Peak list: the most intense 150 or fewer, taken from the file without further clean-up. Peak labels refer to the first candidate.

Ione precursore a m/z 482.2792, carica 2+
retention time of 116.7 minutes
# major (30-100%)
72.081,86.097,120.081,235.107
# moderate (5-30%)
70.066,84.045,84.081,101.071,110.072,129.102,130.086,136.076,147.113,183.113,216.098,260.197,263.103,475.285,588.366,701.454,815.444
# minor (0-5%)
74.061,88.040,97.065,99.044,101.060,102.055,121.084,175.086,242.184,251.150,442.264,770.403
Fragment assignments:
- 147.113: y1
- 260.197: y2
- 475.285: y4
- 588.366: y5
- 701.454: y6
- 263.103: b2
- 129.102: y1-H2O
- 130.086: y1-NH3
- 242.184: y2-H2O
- 88.040: a1
- 235.107: a2
- 216.098: SQ internal
- 442.264: LLSQ internal
- 84.045: immonium Q-NH3
- 84.081: immonium K-NH3
- 86.097: immonium L/I
- 101.071: immonium Q
- 120.081: immonium F
- 121.084: immonium F 13C
Rank 1: DFLLSQLK (prob. 98%)
PTMs: none | Mass error: +0.2 ppm | Bond coverage: 5 of 7 | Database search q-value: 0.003 | Protein match: 26S proteasome regulatory subunit RPN2, putative (PBANKA_1329700, A0A509ANM5) | Protein positions: 659-666 | Taxon: Plasmodium berghei | Order not shown by the fragments: D1-F2, S5-Q6

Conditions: The digest was prepared with trypsin. Run on Q Exactive Plus.